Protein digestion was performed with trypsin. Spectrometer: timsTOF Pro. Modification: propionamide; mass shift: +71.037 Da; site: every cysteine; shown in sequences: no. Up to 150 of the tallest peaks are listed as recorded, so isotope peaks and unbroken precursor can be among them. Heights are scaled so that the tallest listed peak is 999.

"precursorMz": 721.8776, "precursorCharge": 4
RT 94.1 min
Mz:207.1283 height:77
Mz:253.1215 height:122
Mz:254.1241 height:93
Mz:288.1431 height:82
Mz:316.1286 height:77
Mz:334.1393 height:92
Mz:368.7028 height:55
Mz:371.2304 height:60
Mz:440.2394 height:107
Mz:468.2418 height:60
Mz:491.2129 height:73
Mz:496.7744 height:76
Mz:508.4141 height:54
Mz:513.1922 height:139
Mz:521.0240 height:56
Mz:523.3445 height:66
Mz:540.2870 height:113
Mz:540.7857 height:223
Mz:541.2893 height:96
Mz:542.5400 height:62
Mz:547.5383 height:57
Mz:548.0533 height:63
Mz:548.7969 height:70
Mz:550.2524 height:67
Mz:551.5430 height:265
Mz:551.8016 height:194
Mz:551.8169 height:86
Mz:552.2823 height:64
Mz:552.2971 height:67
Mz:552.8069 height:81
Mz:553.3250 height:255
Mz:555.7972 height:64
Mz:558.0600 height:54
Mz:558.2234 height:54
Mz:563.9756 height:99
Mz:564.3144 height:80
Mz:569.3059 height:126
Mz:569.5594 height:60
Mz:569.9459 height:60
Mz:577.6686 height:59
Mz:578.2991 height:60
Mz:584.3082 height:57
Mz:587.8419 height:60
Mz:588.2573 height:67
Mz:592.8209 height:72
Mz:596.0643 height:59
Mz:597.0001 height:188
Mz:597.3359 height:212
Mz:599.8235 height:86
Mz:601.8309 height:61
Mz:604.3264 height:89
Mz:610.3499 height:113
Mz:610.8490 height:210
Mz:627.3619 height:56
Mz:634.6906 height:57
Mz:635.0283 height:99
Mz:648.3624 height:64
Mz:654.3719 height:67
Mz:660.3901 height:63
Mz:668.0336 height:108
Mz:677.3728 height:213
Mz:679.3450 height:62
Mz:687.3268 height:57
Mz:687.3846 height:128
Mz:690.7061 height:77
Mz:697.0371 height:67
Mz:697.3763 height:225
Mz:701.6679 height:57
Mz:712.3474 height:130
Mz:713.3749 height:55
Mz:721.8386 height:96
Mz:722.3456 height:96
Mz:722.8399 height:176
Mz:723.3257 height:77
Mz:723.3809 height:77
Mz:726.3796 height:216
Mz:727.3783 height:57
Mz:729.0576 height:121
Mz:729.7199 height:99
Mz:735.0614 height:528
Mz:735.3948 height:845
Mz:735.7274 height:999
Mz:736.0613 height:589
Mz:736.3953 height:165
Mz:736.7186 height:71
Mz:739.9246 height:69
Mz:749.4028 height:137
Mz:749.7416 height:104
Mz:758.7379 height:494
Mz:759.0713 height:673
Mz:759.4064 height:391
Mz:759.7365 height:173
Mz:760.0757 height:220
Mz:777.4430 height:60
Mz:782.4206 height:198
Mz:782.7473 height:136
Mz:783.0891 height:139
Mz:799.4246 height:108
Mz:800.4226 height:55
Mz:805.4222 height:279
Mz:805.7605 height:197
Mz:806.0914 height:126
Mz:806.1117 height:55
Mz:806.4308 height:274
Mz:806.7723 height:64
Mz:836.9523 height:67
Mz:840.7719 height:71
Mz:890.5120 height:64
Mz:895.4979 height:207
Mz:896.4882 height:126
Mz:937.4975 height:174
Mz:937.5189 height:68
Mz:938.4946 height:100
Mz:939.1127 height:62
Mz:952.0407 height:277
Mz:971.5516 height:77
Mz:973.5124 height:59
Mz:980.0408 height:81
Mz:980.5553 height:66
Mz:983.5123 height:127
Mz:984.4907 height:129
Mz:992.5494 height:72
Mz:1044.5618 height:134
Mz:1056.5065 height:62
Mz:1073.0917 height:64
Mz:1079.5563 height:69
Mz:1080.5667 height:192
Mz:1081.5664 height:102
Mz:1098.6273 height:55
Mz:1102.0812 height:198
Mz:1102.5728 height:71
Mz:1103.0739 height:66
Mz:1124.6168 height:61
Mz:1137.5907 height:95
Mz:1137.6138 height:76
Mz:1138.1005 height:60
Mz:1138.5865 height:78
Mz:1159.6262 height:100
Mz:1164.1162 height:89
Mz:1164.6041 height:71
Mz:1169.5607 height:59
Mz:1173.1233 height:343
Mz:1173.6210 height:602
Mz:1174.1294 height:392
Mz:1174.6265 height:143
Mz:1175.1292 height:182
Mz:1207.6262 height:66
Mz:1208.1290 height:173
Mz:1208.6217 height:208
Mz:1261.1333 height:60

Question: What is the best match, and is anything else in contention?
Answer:
1. NSKPIHTTILNPHVHVIGEDAACIAY 99%

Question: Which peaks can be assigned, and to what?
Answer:
m/z 253.1215: y2
m/z 736.7186: y20+++
m/z 677.3728: b6
m/z 440.2394: b8++
m/z 992.5494: b9
m/z 496.7744: b9++
m/z 553.3250: b10++
m/z 610.3499: b11++
m/z 563.9756: b15+++
m/z 597.0001: b16+++
m/z 634.6906: b17+++
m/z 980.0408: b18++
m/z 1044.5618: b19++
m/z 1102.0812: b20++
m/z 735.0614: b20+++
m/z 1137.6138: b21++
m/z 758.7379: b21+++
m/z 1173.1233: b22++
m/z 782.4206: b22+++
m/z 601.8309: b11-NH3++
m/z 836.9523: b15-NH3++
m/z 971.5516: b18-NH3++
m/z 1164.1162: b22-H2O++
m/z 564.3144: b15+++ M+1
m/z 597.3359: b16+++ M+1
m/z 635.0283: b17+++ M+1
m/z 735.3948: b20+++ M+1
m/z 735.7274: b20+++ M+2
m/z 736.0613: b20+++ M+3
m/z 759.0713: b21+++ M+1
m/z 759.4064: b21+++ M+2
m/z 759.7365: b21+++ M+3
m/z 1173.6210: b22++ M+1
m/z 1174.1294: b22++ M+2
m/z 1174.6265: b22++ M+3

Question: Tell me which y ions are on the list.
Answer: y2 and y20.

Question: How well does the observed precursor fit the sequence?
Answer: theoretical_mz=721.8748; error=+3.9 ppm.

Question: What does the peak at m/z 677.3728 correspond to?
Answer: At m/z 677.3728 the ion is b6, which denotes the first 6 residues (NSKPIH), charge 1+.

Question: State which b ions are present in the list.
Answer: b6, b8, b9, b10, b11, b15, b16, b17, b18, b19, b20, b21 and b22.